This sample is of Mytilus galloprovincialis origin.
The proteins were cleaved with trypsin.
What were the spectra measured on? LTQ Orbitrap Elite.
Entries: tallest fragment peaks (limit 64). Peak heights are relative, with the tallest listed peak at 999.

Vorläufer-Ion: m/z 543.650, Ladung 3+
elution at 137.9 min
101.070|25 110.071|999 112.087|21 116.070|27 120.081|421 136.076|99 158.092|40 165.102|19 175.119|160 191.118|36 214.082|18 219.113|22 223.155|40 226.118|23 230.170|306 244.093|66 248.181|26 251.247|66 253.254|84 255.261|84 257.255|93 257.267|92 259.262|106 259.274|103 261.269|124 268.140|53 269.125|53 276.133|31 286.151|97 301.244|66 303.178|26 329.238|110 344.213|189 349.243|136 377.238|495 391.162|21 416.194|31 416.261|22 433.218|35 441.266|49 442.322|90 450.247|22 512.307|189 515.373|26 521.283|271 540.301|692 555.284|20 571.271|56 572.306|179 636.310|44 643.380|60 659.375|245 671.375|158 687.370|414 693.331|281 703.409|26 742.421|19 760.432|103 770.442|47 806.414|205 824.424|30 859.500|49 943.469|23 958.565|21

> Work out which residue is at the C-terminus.
The residue is arginine (R).

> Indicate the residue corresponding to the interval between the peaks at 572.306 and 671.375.
Observed difference: 99.069. Matching residue: valine (V). Residue mass: 99.068.

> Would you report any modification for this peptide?
Yes, this peptide carries a TMT 6/10/11-plex tag on the N-terminus.

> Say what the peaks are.
175.119	y1
303.178	y2
416.261	y3
703.409	y6
760.432	y7
859.500	y8
958.565	y9
344.213	b1
441.266	b2
572.306	b3
671.375	b4
770.442	b5
158.092	y1-NH3
286.151	y2-NH3
742.421	y7-H2O
555.284	b3-NH3
643.380	a4
101.070	Q immonium
112.087	R-NH3 immonium
230.170	intact tag

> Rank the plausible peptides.
[+229.1629]-NPMVVVGSSILQR
Match confidence: 99%
Looks chimeric with: [+229.1629]-FYFHLGDAFQR, charge 3, m/z 543.95; its peaks: y3 450.247, y4 521.283, b2 540.301, y5 636.310, b3 687.370, y6 693.331, y7 806.414, b4 824.424, y8 943.469